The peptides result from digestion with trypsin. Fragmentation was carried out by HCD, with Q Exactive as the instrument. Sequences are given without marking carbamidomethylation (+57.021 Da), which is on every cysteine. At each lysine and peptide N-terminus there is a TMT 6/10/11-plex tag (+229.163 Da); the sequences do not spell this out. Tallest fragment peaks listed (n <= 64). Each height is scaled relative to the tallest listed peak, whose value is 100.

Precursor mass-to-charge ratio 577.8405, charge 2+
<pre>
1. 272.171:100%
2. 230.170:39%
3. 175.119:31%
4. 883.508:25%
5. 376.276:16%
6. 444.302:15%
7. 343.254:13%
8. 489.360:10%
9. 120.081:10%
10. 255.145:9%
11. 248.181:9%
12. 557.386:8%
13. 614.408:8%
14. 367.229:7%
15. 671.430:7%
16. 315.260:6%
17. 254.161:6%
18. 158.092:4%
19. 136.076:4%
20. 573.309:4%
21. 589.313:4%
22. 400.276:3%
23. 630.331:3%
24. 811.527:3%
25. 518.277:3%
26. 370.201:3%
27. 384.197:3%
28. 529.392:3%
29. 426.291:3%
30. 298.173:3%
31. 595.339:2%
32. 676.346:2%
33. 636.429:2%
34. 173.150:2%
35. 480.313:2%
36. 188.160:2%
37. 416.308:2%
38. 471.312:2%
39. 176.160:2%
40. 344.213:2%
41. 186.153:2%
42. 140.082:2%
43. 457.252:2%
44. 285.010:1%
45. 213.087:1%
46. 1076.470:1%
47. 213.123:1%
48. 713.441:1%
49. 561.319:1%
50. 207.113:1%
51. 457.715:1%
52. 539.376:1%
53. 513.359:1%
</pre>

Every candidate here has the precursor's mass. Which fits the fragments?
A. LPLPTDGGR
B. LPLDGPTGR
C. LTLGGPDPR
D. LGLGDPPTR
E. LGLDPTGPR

Option: C; peptide: LTLGGPDPR.

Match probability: 99%
Peak annotations: 158.09: y1-NH3 | 175.12: y1 | 213.09: internal PD | 230.17: whole tag | 254.16: y2-H2O | 255.15: y2-NH3 | 272.17: y2 | 315.26: a1 | 343.25: b1 | 416.31: a2 | 426.29: b2-H2O | 444.30: b2 | 529.39: a3 | 539.38: b3-H2O | 557.39: b3 | 614.41: b4 | 671.43: b5 | 883.51: b7